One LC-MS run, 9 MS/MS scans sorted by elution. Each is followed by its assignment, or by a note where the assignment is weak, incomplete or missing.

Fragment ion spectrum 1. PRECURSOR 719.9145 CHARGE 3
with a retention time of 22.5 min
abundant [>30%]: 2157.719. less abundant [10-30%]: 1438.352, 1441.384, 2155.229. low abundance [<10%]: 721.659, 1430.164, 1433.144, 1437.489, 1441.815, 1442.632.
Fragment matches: none
Candidate peptides: unassigned

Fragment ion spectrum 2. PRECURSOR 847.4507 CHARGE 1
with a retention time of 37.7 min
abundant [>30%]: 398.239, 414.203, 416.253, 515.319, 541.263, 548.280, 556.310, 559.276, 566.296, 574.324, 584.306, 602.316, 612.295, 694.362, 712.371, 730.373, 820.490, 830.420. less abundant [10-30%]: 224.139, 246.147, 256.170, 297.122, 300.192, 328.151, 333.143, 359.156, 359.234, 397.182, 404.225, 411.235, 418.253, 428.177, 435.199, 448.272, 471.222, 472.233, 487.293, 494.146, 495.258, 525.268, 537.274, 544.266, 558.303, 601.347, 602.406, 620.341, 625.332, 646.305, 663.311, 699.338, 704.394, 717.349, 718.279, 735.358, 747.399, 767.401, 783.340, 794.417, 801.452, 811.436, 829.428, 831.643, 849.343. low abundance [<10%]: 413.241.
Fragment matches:
246.147,y2 +QV
359.234,y3 +L
416.253,y4 +G
515.319,y5 +V
333.143,b4
602.316,b7 +VGL
730.373,b8 +Q
398.239,y4-18
414.203,b5-18
471.222,b6-18
584.306,b7-18
712.371,b8-18
574.324,a7
829.428,p-18
830.420,p-17
Candidate peptides:
1. GSTSVGLQV: 0.95
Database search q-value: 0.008

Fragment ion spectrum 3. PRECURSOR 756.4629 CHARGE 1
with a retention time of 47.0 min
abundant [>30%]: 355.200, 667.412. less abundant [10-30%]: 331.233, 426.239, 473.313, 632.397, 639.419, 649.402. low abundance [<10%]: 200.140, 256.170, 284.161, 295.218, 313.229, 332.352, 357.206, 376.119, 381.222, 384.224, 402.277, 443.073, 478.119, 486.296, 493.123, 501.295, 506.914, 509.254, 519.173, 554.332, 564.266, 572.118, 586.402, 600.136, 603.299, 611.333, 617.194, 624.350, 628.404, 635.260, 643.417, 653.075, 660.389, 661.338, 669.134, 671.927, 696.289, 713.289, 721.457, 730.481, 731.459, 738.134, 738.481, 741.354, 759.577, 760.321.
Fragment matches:
331.233,y3 +KLA
402.277,y4 +A
473.313,y5 +A
586.402,y6 +I
643.417,y7 +G
284.161,b3 +(ac)-AGI
355.200,b4 +A
426.239,b5 +A
554.332,b6 +K
667.412,b7 +L
313.229,y3-18
649.402,b7-18
256.170,a3
639.419,a7
200.140,internal AK
Candidate peptides:
1. (ac)-AGIAAKLA: 0.98
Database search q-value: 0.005

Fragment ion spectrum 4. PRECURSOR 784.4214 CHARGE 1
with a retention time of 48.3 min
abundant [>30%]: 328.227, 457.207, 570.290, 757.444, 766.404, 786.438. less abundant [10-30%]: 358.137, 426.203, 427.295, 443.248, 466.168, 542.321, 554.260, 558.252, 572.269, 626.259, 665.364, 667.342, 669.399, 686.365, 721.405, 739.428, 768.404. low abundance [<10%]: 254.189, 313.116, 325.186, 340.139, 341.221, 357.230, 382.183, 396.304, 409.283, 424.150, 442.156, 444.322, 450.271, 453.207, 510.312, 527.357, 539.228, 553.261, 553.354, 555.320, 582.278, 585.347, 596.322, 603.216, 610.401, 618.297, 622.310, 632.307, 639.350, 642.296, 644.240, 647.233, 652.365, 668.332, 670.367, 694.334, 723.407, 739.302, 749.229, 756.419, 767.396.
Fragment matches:
328.227,y3 +IPV
427.295,y4 +V
669.399,y7 +NGA
358.137,b4
457.207,b5 +V
570.290,b6 +I
667.342,b7 +P
409.283,y4-18
652.365,y7-17
553.261,b6-17
639.350,a7
766.404,p-18
767.396,p-17
341.221,internal GAVI
Candidate peptides:
1. DNGAVIPV: 0.95
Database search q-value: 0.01

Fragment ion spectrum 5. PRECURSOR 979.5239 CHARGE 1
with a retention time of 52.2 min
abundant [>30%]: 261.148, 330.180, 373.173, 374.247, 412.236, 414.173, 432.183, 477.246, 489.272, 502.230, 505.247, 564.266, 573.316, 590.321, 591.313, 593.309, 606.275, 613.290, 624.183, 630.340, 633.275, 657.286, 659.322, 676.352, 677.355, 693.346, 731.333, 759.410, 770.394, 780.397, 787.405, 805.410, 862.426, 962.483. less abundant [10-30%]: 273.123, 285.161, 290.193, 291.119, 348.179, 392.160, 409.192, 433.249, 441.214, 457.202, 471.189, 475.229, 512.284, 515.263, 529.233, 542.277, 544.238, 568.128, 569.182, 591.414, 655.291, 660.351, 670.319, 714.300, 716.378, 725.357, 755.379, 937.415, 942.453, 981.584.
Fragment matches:
606.275,y6
374.247,b3 +FLI
489.272,b4 +D
590.321,b5 +T
677.355,b6 +S
805.410,b7 +Q
862.426,b8 +G
285.161,y3-18
373.173,y4-17
787.405,b7-18
962.483,p-17
273.123,internal SQG
Candidate peptides:
1. FLIDTSQGV: 0.95
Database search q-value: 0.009

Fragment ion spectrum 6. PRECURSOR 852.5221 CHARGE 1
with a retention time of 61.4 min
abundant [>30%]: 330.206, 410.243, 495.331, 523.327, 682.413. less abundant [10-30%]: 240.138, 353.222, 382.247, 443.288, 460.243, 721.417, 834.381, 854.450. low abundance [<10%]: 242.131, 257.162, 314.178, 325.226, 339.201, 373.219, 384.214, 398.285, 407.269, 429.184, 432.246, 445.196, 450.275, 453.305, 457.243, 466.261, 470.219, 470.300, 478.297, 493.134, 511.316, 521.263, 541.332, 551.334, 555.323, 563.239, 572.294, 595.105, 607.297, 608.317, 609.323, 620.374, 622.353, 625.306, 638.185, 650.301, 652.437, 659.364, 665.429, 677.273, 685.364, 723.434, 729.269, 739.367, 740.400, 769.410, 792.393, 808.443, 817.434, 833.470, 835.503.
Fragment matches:
330.206,y3 +PTL
443.288,y4 +L
682.413,y7 +PAA
339.201,b4
410.243,b5 +A
523.327,b6 +L
620.374,b7 +P
721.417,b8 +T
382.247,a5
495.331,a6
835.503,p-17
240.138,internal PAA
353.222,internal LPAA
450.275,internal PAALP
Candidate peptides:
1. GLPAALPTL: 0.90
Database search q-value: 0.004

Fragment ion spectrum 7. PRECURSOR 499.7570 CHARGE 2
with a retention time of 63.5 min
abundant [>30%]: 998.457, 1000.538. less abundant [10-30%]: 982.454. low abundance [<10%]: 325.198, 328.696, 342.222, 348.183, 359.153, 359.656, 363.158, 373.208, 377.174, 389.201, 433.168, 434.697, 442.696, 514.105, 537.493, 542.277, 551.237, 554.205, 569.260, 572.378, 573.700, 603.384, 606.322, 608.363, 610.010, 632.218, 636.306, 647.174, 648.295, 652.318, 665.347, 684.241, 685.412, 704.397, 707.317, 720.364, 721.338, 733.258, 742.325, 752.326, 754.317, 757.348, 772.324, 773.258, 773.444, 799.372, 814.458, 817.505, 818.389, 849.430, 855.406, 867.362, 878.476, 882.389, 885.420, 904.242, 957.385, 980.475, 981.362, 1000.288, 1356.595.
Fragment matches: none
Candidate peptides: no reliable match

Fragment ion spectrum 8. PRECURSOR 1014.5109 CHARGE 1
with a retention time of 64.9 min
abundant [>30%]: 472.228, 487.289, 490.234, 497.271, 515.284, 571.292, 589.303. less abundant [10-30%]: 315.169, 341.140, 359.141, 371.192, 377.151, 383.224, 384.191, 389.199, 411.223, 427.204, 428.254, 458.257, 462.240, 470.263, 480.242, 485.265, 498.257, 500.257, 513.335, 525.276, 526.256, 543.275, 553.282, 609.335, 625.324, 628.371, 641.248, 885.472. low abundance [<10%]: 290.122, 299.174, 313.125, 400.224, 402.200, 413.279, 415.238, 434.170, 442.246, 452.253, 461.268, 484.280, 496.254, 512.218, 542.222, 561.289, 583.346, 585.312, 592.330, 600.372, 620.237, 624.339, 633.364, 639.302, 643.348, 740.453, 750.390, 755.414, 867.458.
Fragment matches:
313.125,y2 +FM(ox)
525.276,y4 +VI
290.122,b3 +SMA
377.151,b4 +S
490.234,b5 +L
589.303,b6 +V
359.141,b4-18
472.228,b5-18
571.292,b6-18
462.240,a5
413.279,internal SLVI
Candidate peptides:
1. SMASLVIFM(ox): 0.95
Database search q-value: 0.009

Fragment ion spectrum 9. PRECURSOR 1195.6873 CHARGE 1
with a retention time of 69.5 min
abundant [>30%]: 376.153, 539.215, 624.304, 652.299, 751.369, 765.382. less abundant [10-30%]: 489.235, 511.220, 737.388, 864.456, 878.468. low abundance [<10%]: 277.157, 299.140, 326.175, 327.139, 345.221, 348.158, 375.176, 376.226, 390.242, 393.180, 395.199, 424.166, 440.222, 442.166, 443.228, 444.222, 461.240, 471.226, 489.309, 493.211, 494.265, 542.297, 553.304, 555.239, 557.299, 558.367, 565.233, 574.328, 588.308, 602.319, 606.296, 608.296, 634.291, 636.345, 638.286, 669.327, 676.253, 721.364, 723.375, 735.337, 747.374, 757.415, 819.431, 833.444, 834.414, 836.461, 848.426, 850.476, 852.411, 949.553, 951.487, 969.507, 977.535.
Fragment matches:
757.415,y6
602.319,b5
765.382,b6 +Y
878.468,b7 +L
977.535,b8 +V
951.487,y8-18
747.374,b6-18
574.328,a5
737.388,a6
850.476,a7
949.553,a8
Candidate peptides:
1. LLPDYYLVTV: 0.90
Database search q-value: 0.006

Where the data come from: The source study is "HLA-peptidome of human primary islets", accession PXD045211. Species sampled: Homo sapiens. Conditions of this sample: material: pancreatic islets; clinical group: non-diabetic donor; treatment: none (untreated); extract: HLA class I-bound peptides (W6/32 immunoprecipitation). Measurement was carried out with no protease digestion. Mass spectrometer: timsTOF SCP.